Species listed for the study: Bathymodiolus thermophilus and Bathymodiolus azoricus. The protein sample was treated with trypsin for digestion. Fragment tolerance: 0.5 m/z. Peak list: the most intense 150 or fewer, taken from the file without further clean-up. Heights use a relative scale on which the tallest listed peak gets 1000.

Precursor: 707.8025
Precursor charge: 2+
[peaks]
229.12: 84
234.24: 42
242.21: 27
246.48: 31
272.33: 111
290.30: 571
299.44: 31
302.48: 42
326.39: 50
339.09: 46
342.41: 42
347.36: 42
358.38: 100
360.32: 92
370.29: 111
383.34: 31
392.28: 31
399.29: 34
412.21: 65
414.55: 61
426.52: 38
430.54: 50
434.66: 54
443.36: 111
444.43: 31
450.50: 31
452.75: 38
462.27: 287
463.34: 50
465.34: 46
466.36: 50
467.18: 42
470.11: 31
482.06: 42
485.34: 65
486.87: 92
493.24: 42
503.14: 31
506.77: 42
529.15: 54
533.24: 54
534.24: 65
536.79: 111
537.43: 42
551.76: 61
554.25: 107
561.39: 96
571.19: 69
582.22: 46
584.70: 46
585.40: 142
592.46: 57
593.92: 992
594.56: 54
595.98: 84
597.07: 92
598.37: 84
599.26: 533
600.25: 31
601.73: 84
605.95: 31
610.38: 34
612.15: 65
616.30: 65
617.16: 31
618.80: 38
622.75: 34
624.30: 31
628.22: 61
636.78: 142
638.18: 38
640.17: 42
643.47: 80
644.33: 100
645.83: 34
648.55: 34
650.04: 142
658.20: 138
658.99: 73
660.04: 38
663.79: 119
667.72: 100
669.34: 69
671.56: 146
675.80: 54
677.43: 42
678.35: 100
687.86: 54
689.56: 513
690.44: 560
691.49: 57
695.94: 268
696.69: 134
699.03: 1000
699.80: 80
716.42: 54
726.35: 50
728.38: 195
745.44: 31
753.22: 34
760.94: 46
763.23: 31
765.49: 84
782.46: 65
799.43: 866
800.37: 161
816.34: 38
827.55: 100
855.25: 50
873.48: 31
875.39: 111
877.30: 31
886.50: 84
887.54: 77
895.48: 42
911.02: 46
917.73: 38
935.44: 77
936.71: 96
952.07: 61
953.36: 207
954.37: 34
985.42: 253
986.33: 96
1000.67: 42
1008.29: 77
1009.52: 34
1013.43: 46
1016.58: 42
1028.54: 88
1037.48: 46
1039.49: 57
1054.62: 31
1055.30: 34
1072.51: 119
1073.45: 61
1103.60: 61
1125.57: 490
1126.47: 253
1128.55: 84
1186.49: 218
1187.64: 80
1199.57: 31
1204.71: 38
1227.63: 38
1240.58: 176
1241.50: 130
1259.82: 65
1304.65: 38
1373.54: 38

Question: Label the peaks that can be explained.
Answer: y2 +DR at 290.30; y4 +GD at 462.27; y5 +H at 599.26; y6 +E at 728.38; y7 +A at 799.43; y8 +W at 985.42; y9 +S at 1072.51; y9 2+ at 536.79; y10 +N at 1186.49; y10 2+ at 593.92; b2 +VE at 229.12; b5 +NSW at 616.30; b7 +AE at 816.34; b8 +H at 953.36; b10 +GD at 1125.57; b11 +D at 1240.58; b4-H2O at 412.21; b5-H2O at 598.37; b6-H2O at 669.34; b8-H2O at 935.44; precursor-H2O 2+ at 699.03; y4 iso1 at 463.34; y5 iso1 at 600.25; b5 iso1 at 617.16; y7 iso1 at 800.37; b8 iso1 at 954.37; y8 iso1 at 986.33; y9 iso1 at 1073.45; b10 iso1 at 1126.47; y10 iso1 at 1187.64; b11 iso1 at 1241.50

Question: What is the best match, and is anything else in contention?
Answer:
#1 VENSWAEHGDDR	99%

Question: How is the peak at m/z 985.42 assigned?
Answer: You are looking at y8 at m/z 985.42, which corresponds to the last 8 residues (WAEHGDDR), charge 1+.

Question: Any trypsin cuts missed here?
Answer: No site was missed.